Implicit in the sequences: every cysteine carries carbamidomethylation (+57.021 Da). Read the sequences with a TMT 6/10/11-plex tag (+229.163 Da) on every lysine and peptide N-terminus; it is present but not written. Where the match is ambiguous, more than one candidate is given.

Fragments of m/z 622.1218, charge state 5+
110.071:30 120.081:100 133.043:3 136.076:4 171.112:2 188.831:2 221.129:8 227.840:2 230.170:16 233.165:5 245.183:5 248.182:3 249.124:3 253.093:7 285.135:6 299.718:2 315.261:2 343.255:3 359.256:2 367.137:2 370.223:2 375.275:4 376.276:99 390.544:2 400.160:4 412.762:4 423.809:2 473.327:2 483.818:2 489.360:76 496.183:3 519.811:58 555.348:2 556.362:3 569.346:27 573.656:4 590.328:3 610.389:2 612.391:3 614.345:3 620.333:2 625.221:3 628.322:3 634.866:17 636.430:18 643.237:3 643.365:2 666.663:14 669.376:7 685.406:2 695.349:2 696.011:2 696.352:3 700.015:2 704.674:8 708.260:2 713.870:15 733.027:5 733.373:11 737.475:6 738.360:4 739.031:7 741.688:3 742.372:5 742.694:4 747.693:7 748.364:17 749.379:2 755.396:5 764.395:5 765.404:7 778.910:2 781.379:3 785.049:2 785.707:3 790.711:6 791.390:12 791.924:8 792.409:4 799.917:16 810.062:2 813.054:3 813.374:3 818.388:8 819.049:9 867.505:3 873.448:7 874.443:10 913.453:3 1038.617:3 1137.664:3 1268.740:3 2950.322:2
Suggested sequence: LVRPEVDVM(+15.99)CT(-18.01)AFHDNEETFLK
Certainty: fairly confident, 85%
Lower-ranked matches: other (doubtful, 15%)
Molecular formula: C132[13C]8H218N32[15N]2O41S2
Theoretical neutral mass: 3105.5669 Da
Precursor error: +1.8 ppm
Intensity explained: 70%
Cleavages seen: 16 of 21
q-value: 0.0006
From protein: Albumin (ALB, P02768)
Position in protein: 139-160
Species: Homo sapiens
Neutral mass: 3105.573 Da
Order not shown by the fragments: V2-R3, P4-E5, V6-D7, M9-T11
Identified fragments: 120.081: imm(F), 376.276: y1, 489.360: y2, 519.811: b7^2, 110.071: imm(H), 569.346: b8^2, 636.430: y3, 799.917: b12^2, 230.170: whole tag, 713.870: b10-18^2, 666.663: b15^3, 704.674: b16^3, 221.129: int(TF-28), 253.093: int(HD), 747.693: b17^3, 873.448: b13^2, 737.475: y4, 285.135: int(FH), 790.711: b18^3, 755.396: b11-18^2, 245.183: y2^2, 764.395: b11^2, 400.160: int(FHD), 412.762: b5^2, 1038.617: b7, 628.322: b14^3, 249.124: int(TF), 343.255: b1, 496.183: int(HDNE), 133.043: imm(C(cam)), 367.137: int(HDN), 299.718: b3^2, 315.261: a1

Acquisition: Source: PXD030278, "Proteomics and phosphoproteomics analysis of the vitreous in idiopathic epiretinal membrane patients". Taxonomy: Homo sapiens. Experimental condition: material: vitreous humor. Digestion of the proteins employed trypsin. Fragmentation: HCD; instrument: Orbitrap Exploris 480.